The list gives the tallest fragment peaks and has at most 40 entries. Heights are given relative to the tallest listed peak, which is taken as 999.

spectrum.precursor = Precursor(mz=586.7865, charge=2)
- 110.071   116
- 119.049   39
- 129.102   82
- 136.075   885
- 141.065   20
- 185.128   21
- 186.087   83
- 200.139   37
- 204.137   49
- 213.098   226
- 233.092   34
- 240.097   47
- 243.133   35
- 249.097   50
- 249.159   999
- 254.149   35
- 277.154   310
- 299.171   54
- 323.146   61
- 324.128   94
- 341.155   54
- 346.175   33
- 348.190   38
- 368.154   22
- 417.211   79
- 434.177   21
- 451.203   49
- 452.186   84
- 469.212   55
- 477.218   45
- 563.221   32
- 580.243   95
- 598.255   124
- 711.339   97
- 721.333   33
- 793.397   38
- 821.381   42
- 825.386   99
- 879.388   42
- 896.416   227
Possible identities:
1. YLANIEQQHG, secure, 99%
Precursor mass error: -3.2 ppm
Cleavages seen: 7 of 9
From protein: Nuclear pore complex protein Nup50 (NUP50, Q9UKX7)
Taxon: Homo sapiens
Precursor neutral mass: 1171.558 Da
Residues whose order the peaks leave open: Y1-L2, H9-G10
Identified fragments:
H immonium: 110.071
Y immonium: 136.075
LA internal: 185.128
AN internal: 186.087
y2: 213.098
IE internal: 243.133
a2: 249.159
b2: 277.154
LAN internal: 299.171
y3-H2O: 323.146
y3-NH3: 324.128
y3: 341.155
b3: 348.190
y4-H2O: 451.203
y4-NH3: 452.186
y4: 469.212
y5-H2O: 580.243
y5: 598.255
y6: 711.339
y7: 825.386
y8-NH3: 879.388
y8: 896.416

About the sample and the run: Species: Homo sapiens. Precursor fragmentation: HCD.